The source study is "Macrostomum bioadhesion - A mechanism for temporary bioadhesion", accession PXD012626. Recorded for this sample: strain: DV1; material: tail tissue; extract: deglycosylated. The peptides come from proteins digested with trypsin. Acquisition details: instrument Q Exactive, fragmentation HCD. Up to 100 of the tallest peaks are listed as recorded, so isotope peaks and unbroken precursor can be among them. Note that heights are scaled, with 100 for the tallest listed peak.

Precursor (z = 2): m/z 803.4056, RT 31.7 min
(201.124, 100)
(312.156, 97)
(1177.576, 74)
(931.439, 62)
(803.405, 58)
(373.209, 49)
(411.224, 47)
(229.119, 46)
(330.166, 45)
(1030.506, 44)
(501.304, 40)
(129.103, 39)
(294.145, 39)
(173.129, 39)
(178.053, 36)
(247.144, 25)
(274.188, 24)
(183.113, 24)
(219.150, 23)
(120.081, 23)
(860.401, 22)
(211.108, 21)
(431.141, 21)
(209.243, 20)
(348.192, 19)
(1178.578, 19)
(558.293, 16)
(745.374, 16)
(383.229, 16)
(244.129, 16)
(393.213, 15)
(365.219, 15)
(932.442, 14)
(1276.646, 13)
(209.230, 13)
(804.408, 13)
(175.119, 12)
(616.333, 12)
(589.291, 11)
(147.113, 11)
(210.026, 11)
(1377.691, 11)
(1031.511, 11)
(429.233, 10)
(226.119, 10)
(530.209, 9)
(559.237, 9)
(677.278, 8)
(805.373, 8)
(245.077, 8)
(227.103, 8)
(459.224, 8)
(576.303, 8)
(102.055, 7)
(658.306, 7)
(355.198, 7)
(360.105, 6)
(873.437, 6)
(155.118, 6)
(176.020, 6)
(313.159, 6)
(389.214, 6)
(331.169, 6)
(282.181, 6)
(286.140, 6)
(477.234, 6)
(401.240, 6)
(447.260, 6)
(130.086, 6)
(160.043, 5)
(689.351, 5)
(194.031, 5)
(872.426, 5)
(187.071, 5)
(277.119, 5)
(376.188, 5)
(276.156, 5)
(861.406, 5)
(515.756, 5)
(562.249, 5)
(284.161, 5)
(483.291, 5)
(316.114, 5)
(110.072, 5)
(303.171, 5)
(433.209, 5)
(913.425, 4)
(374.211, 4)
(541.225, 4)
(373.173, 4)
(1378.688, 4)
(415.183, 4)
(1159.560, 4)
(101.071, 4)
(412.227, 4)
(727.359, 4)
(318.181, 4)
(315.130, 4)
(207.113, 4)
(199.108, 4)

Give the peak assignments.
201.12 is a(2); 312.16 is b(3)-H2O; 1177.58 is y(10); 931.44 is y(8); 803.41 is parent 2+; 373.21 is y(3); 411.22 is b(4)-H2O; 229.12 is b(2); 330.17 is b(3); 1030.51 is y(9); 501.30 is y(4); 129.10 is y(1)-H2O; 247.14 is VF internal; 219.15 is VF-CO internal; 120.08 is F immonium; 860.40 is y(7); 211.11 is b(2)-H2O; 431.14 is ADED internal; 348.19 is TVF internal; 1178.58 is y(10) isotope; 558.29 is b(5)-H2O; 745.37 is y(6); 244.13 is DK internal; 932.44 is y(8) isotope; 1276.65 is y(11); 616.33 is y(5); 589.29 is y(10) 2+; 147.11 is y(1); 1377.69 is y(12); 1031.51 is y(9) isotope; 429.23 is b(4); 245.08 is DE internal; 227.10 is PE internal; 576.30 is b(5); 102.06 is a(1); 355.20 is y(3)-H2O; 360.11 is DED internal; 313.16 is b(3)-H2O isotope; 331.17 is b(3) isotope; 286.14 is VAD internal; 401.24 is a(4); 447.26 is VTVF internal; 130.09 is y(1)-NH3; 689.35 is y(12) 2+; 187.07 is AD internal; 276.16 is y(2); 861.41 is y(7) isotope; 515.76 is y(9) 2+; 483.29 is y(4)-H2O; 316.11 is ADE internal; 433.21 is FVAD internal; 913.43 is y(8)-H2O; 374.21 is y(3) isotope; 373.17 is EDK internal; 1378.69 is y(12) isotope; 415.18 is VADE internal; 1159.56 is y(10)-H2O; 412.23 is b(4)-H2O isotope; 727.36 is y(6)-H2O; 318.18 is FVA internal; 199.11 is PE-CO internal

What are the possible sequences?
- EVTVFVADEDKPEK - 99%

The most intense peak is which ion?
The m/z 201.124 peak is a(2), meaning the first 2 residues (EV), charge 1+, minus CO.